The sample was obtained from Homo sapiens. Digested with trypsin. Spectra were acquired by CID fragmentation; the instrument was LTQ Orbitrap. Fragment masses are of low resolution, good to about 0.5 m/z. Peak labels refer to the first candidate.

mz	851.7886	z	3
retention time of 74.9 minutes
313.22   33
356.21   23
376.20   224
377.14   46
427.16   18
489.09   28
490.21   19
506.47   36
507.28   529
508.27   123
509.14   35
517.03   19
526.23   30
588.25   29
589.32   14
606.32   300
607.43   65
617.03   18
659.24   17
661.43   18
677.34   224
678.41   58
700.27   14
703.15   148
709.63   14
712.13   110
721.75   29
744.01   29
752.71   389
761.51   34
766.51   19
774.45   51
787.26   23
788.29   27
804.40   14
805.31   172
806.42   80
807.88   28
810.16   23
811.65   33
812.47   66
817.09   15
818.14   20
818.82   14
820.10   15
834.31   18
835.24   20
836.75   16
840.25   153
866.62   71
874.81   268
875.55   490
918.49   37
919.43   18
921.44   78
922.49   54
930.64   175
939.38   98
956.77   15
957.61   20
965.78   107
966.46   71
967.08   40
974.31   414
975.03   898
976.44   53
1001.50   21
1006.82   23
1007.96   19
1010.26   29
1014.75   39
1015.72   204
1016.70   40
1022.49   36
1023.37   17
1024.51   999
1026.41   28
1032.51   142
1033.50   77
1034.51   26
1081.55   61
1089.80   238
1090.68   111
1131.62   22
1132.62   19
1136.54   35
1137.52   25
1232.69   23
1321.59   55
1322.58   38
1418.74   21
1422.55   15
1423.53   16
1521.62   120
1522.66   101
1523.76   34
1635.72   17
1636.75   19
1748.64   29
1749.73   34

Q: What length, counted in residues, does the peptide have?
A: The peptide has 19 residues.

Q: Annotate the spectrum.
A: {"376.20": "y1 +K[TMT6plex]", "507.28": "y2 +M", "606.32": "y3 +V", "677.34": "y4 +A", "805.31": "y5 +Q", "918.49": "y6 +L", "1032.51": "y7 +N", "1131.62": "y8 +V", "1232.69": "y9 +T", "774.45": "b5", "921.44": "b6 +F", "1022.49": "b7 +T", "1136.54": "b8 +N", "1321.59": "b10 +GQ", "712.13": "b11++ +T", "1521.62": "b12 +V", "761.51": "b12++", "1635.72": "b13 +N", "874.81": "b14++ +L", "939.38": "b15++ +Q", "974.31": "b16++ +A", "1024.51": "b17++ +V", "1089.80": "b18++ +M", "788.29": "y5-NH3", "807.88": "y13-H2O++", "703.15": "b11-H2O++ or b11-NH3++", "965.78": "b16-H2O++ or b16-NH3++", "377.14": "y1 M+1", "508.27": "y2 M+1", "607.43": "y3 M+1", "678.41": "y4 M+1", "806.42": "y5 M+1", "919.43": "y6 M+1", "922.49": "b6 M+1", "1023.37": "b7 M+1", "1033.50": "y7 M+1", "1132.62": "y8 M+1", "1137.52": "b8 M+1", "1322.58": "b10 M+1", "1522.66": "b12 M+1", "1636.75": "b13 M+1"}

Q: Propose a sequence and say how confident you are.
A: [TMT6plex]-LGDQMFTNGQTVNLQAVMK[TMT6plex]
Match confidence: near certain

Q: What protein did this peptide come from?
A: DNA-directed RNA polymerase I subunit RPA1 (POLR1A, O95602), residues 315 to 333.

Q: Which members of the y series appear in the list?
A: y1, y2, y3, y4, y5, y6, y7, y8 and y9.